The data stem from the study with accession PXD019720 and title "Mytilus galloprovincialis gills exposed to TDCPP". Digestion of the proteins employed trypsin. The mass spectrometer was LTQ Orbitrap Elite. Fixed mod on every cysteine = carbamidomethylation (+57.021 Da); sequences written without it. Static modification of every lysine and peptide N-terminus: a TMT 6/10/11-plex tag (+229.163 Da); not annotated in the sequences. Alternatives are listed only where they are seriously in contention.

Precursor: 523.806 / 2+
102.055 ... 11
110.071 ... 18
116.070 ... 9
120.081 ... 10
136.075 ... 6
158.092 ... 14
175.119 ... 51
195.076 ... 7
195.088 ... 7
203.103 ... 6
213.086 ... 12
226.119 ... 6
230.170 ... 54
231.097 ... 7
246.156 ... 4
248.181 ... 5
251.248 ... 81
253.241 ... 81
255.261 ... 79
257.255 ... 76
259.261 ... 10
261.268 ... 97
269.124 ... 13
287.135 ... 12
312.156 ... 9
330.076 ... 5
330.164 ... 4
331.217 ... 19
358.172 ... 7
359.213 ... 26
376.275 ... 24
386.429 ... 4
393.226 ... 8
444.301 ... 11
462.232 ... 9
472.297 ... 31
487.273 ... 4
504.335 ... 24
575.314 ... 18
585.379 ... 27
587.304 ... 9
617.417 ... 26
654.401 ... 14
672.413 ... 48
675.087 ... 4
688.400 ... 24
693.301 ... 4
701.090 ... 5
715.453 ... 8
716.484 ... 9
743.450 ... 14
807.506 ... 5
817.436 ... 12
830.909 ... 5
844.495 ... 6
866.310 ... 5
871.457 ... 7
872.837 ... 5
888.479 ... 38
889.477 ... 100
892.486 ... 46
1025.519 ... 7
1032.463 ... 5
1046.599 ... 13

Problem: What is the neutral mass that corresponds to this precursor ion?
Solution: The calculation (m/z − 1.00728) × 2 returns 1045.597 Da.

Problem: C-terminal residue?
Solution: That is arginine (R).

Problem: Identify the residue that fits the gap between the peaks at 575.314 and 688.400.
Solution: The step is 113.086; leucine or isoleucine (L/I) has residue mass 113.084 and matches it.

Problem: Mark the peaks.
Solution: 102.06 = Imm-E | 158.09 = y1-NH3+ | 175.12 = y1+ | 230.17 = tag ion | 287.14 = y2-NH3+ | 331.22 = a1+ | 358.17 = y3-NH3+ | 359.21 = b1+ | 444.30 = a2+ | 462.23 = y4+ | 472.30 = b2+ | 575.31 = y5+ | 585.38 = b3+ | 654.40 = b4-H2O+ | 672.41 = b4+ | 688.40 = y6+ | 715.45 = a5+ | 743.45 = b5+ | 1046.60 = prec+

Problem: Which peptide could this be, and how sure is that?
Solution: EILSAER
Chance of being right: 98%
Alternatives: nothing close

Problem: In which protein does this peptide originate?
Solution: Uncharacterized protein (MGAL_10B038345, A0A8B6E769), residues 388 to 394; it is shared, with other genes numbering 1.

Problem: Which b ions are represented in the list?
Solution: b1, b2, b3, b4 and b5.

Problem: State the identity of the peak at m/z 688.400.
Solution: For m/z 688.400, the assignment is y6+: the last 6 residues (ILSAER), charge 1+.